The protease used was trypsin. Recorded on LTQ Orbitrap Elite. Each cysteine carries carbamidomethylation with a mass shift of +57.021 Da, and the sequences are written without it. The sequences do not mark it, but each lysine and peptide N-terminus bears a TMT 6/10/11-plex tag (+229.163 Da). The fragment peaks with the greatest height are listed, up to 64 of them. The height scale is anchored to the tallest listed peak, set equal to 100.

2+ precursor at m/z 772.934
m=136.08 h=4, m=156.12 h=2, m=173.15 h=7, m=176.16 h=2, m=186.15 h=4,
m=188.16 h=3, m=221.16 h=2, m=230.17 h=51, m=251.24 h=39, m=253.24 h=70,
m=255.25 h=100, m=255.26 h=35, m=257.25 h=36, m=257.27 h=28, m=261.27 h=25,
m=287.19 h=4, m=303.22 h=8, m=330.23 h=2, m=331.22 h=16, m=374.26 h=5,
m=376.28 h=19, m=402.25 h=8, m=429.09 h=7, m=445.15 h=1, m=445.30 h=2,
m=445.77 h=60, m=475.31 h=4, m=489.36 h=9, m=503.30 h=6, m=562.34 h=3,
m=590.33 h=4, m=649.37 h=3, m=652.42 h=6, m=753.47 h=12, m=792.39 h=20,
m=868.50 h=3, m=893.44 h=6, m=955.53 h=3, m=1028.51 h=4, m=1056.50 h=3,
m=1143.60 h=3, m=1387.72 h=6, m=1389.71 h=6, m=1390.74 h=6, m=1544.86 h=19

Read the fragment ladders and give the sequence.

For precursor m/z 772.934 and charge 2+: neutral mass 1543.853 Da.

y ions in order from the C-terminus, measured from water plus a proton (19.018):
y1 376.28: +357.26 = K(+229.16)
y2 489.36: +113.08 = L/I
y3 652.42: +163.06 = Y
y4 753.47: +101.05 = T
y5 868.50: +115.03 = D
y6 955.53: +87.03 = S
y8 1143.60: +188.07 = a gap, perhaps G + M, or S + T
How far from the last y ion to MH+? 401.26 = a gap, perhaps A + T, after taking off the terminal +229.16

The b-ion series, read from the N-terminus, with a start of 1.007 (one proton):
b1 331.22: +330.21 = T with the terminal +229.16
b2 402.25: +71.03 = A
b3 503.30: +101.05 = T
b4 590.33: +87.03 = S
b6 792.39: +202.06 = a gap, perhaps A + M, or D + S
b7 893.44: +101.05 = T
b8 1056.50: +163.06 = Y
Step from the final b ion to the whole peptide (MH+ - H2O): 470.35 = a gap, perhaps K(+229.16) + L/I

The assignment is TATSSDTYLK, and calculation gives its mass as 1543.850 Da. Telling L from I takes more than these masses.

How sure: 99%
Assignments:
mz,ion
136.08,immonium Y
230.17,cleaved tag
303.22,a1
331.22,b1
374.26,a2
376.28,y1
402.25,b2
475.31,a3
489.36,y2
503.30,b3
562.34,a4
590.33,b4
652.42,y3
753.47,y4
792.39,b6
868.50,y5
893.44,b7
955.53,y6
1028.51,a8
1056.50,b8
1143.60,y8
1544.86,p